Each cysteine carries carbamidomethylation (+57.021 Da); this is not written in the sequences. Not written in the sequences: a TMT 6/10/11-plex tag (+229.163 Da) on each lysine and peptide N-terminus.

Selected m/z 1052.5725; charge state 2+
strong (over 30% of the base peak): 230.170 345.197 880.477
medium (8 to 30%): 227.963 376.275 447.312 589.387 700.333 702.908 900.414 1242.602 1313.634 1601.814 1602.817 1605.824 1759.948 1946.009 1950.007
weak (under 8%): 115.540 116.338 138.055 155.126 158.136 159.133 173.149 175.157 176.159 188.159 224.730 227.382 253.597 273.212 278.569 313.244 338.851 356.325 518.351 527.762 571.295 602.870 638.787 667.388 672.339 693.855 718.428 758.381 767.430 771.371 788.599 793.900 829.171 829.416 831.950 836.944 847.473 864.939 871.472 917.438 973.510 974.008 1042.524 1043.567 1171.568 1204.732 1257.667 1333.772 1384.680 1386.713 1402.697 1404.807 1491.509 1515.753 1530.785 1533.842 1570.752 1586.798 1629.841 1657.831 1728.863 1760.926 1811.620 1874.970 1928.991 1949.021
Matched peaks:
y1: 376.275
y2: 447.312
y3: 518.351
y4: 589.387
y5: 718.428
y6: 847.473
y7: 1204.732
y7++: 602.870
y8: 1333.772
y8++: 667.388
y9: 1404.807
y9++: 702.908
y10: 1533.842
y10++: 767.430
y11++: 831.950
y12: 1759.948
y12++: 880.477
b1: 345.197
b3: 571.295
b4: 700.333
b5: 771.371
b6: 900.414
b7: 1257.667
b8: 1386.713
b8++: 693.855
b9: 1515.753
b9++: 758.381
b10: 1586.798
b10++: 793.900
b11: 1657.831
b11++: 829.416
b12: 1728.863
b12++: 864.939
y12-H2O++: 871.472
a4: 672.339
a11: 1629.841
precursor-H2O++: 1043.567
whole tag: 230.170
Candidate: DPEEAEKEEAAAK
Confidence: 99%
Close rivals: none found
Mods: only the fixed ones
Calculated mass: 2103.1304 Da
Precursor mass error: +0.0 ppm
Bond coverage: 12 of 12
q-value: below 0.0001

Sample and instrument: The sample was taken from Drosophila melanogaster. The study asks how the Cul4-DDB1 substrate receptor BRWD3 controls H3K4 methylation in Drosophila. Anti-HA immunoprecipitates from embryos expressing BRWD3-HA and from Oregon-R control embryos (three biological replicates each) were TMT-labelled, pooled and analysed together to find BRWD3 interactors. Sample conditions: material: embryos; time: 18-24 h after egg laying; extract: anti-HA immunoprecipitation; mixed conditions: BRWD3-HA IP and Oregon-R control IP, 3 replicates each. The enzyme used for digestion was trypsin. MS/MS on Orbitrap Fusion, fragmentation by HCD.